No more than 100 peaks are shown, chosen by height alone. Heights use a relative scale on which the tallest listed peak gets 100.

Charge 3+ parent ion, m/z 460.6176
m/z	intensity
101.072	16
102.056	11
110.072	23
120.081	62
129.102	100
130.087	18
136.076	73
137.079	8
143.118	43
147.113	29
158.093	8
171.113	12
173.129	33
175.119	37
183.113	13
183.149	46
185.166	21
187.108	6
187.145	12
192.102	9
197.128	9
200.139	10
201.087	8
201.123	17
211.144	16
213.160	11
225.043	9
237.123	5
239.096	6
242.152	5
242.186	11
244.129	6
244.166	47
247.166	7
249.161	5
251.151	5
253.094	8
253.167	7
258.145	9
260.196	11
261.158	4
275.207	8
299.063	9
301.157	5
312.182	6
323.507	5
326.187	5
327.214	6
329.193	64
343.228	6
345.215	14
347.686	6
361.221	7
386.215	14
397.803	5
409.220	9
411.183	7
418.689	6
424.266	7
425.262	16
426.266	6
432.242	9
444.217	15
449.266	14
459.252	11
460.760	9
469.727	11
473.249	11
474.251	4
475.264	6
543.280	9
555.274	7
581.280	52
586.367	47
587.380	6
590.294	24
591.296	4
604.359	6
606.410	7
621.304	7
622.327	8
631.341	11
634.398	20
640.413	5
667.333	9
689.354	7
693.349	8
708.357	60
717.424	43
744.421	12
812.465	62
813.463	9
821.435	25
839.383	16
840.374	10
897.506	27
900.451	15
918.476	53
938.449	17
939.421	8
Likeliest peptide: KAGIIPDVPKSVR
Chance of being right: 90%
Mass error: +1.0 ppm
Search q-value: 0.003
From protein: Adenylate kinase (ADK1, Q5A4Q1)
Position in protein: 23-35
Species: Candida albicans
Order not shown by the fragments: K1-A2, G3-I5, P6-D7, P9-K10, S11-V12
Assignments:
120.081 b3-H2O 2+
158.093 y1-NH3
175.119 y1
183.113 b2-NH3
200.139 b2
343.228 y6 2+
361.221 y3
449.266 y8 2+
586.367 y5
897.506 y8

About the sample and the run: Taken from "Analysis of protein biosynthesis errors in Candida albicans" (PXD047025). Sample origin: Candida albicans. Recorded for this sample: strain: T0; genotype: wild type; material: cells; medium: YPD; time: exponential phase (OD 1.0-1.5). The proteins underwent trypsin digestion. The data come from Q Exactive.